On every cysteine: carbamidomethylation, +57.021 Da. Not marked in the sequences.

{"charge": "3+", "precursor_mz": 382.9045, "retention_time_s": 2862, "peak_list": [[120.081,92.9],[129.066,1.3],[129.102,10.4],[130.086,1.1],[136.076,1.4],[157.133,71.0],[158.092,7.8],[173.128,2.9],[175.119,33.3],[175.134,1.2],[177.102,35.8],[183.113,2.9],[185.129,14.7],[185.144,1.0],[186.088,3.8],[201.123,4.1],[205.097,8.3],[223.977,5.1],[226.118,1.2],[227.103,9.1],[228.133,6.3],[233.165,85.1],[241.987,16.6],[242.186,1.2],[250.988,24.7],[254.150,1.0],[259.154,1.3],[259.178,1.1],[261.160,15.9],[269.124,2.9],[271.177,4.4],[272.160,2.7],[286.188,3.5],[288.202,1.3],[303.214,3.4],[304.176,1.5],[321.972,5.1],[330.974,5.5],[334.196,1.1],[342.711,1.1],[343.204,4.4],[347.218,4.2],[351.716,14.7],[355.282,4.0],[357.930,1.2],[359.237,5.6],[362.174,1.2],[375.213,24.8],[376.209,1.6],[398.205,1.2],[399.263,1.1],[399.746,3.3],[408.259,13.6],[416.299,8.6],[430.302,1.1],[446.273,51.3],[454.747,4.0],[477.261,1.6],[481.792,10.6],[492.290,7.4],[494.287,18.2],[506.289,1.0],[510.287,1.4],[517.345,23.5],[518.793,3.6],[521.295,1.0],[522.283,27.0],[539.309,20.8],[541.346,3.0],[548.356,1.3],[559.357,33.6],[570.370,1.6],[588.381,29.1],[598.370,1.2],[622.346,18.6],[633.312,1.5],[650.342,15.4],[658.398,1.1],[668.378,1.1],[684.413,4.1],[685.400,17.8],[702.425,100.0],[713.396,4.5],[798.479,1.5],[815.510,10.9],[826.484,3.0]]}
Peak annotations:
ion	m/z
immonium F	120.081
a(2)	157.133
y(1)-17	158.092
y(1)	175.119
b(2)	185.129
NA internal	186.088
IN internal	228.133
LF-28 internal	233.165
LK internal	242.186
y(4)^2	259.178
LF internal	261.160
y(2)-17	286.188
y(2)	303.214
y(6)-18^2	342.711
y(6)-17^2	343.204
y(6)^2	351.716
y(7)-17^2	399.746
y(7)^2	408.259
y(3)	416.299
y(8)^2	481.792
y(4)	517.345
y(5)-18	570.370
y(5)	588.381
y(6)-18	684.413
y(6)-17	685.400
y(6)	702.425
b(7)-18	713.396
y(7)-17	798.479
y(7)	815.510
b(8)-18	826.484
Best candidate: ALFINATLKR [near certain]
Elemental formula: C53H91N15O13; Monoisotopic mass: 1145.6921 Da; Error: -0.4 ppm; Matched intensity: 59%; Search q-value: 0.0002

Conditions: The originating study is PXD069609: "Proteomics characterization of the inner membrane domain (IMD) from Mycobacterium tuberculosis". Organism(s): Mycobacterium tuberculosis TBR27. Sample details: material: inner membrane domain fraction; medium: Middlebrook 7H9 with OADC. Protein cleavage by trypsin. The experiment used Q Exactive as its mass spectrometer.